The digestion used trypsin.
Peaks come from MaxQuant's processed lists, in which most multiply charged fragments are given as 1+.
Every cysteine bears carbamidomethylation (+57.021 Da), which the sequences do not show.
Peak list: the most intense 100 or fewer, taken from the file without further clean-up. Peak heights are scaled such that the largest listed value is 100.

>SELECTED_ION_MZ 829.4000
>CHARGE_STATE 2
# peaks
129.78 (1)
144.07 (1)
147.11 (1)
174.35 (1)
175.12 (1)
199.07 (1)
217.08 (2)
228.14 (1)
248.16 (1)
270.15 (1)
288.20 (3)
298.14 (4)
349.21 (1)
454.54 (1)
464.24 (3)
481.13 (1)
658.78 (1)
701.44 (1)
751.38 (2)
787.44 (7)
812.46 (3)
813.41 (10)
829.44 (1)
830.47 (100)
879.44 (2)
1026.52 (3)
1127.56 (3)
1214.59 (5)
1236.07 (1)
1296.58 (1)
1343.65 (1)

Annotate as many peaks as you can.
147.11,y(1)
248.16,y(2)
349.21,y(3)
464.24,y(4)
751.38,y(7)
879.44,y(8)
1026.52,y(9)
1127.56,y(10)
1214.59,y(11)
217.08,b(2)
199.07,b(2)-H2O
298.14,b(3)-H2O
228.14,internal VQ

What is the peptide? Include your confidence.
DTVQSTFQSTVDTTK
Probability: 0.99
Alternatives: none found